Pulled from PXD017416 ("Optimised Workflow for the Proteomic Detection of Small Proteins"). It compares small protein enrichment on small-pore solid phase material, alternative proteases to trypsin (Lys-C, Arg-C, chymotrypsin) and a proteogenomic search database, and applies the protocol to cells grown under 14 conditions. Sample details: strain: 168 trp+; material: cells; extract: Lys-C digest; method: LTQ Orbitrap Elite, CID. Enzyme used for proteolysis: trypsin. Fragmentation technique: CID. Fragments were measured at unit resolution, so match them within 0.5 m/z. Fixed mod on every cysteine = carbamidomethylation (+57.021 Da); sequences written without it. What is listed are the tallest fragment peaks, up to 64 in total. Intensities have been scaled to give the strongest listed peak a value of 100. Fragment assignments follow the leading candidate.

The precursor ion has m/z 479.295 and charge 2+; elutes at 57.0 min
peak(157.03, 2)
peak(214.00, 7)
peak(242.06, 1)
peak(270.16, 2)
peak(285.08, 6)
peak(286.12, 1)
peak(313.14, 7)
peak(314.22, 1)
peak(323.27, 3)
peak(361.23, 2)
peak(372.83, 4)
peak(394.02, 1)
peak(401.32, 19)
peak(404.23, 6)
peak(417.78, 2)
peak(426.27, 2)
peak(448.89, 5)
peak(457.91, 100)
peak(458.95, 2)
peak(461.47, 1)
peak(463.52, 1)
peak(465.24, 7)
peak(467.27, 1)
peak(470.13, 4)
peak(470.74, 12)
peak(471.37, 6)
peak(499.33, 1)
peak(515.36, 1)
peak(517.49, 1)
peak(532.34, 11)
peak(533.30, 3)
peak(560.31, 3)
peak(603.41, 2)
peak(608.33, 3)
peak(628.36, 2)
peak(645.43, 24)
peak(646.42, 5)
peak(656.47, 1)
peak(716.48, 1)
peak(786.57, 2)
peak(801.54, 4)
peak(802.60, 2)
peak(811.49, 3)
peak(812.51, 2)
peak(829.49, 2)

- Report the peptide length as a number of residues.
  A total of 8 residues.

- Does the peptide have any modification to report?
  Reportable modification: yes; carbamylation on the N-terminus.

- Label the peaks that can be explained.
  404.23 y3 +TRK, 532.34 y4 +Q, 645.43 y5 +L, 323.27 y5++, 372.83 y6++ +V, 801.54 y7 +G, 401.32 y7++, 214.00 b2 +[Carbamyl]-LG, 313.14 b3 +V, 811.49 b7, 533.30 y4 M+1, 646.42 y5 M+1, 802.60 y7 M+1, 812.51 b7 M+1

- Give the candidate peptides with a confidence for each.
  [Carbamyl]-LGVLQTRK (highly likely)

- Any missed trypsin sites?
  The chain stayed uncut after R7, which makes 1.

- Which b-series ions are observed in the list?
  b2, b3 and b7.

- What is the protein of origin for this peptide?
  Ribose import ATP-binding protein RbsA (rbsA, P36947), residues 108 to 115.